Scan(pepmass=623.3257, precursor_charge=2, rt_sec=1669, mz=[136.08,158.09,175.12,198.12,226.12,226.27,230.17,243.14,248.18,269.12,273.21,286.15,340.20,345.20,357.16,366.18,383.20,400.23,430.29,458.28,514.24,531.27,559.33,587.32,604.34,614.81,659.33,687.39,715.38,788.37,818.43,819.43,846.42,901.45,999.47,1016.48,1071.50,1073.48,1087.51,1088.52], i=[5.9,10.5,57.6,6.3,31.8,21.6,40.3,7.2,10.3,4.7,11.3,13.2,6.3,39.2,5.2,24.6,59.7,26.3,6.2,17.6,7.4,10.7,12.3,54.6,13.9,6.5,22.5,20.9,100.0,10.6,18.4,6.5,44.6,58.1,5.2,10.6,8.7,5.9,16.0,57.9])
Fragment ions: y1 +R at 175.12, y3 +PQ at 400.23, y4 +M at 531.27, y5 +Q at 659.33, y6 +E at 788.37, y7 +L at 901.45, b1 +[+229.1629]-D at 345.20, b2 +L at 458.28, b3 +E at 587.32, b4 +Q at 715.38, b5 +M at 846.42, y1-NH3 at 158.09, y2-NH3 at 286.15, y3-NH3 at 383.20, y4-NH3 at 514.24, a2 at 430.29, a3 at 559.33, a4 at 687.39, prec-NH3²⁺ at 614.81, int PQ-CO at 198.12, int PQ at 226.12, int QMP at 357.16, tag ion at 230.17
Candidate: [+229.1629]-DLEQMPQR (confidence 99%)
Elemental formula: C49[13C]4H89N14[15N]O17S; Calculated mass: 1244.6386 Da; Mass error: -1.4 ppm; Explained intensity: 74%; Cleavages seen: 6 of 7; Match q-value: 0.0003; Protein match: Protein IWS1 homolog (IWS1, Q96ST2); Observed mass: 1244.637 Da; Order taken from the database: P6-Q7

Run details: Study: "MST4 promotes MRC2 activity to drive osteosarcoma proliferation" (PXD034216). Sample origin: Homo sapiens. Experimental condition: strain: SaOS-2; material: osteosarcoma cells; tmt mix: MST4 overexpression and empty vector control, three replicates each. The digestion used trypsin. Data were collected with HCD fragmentation on Orbitrap Fusion.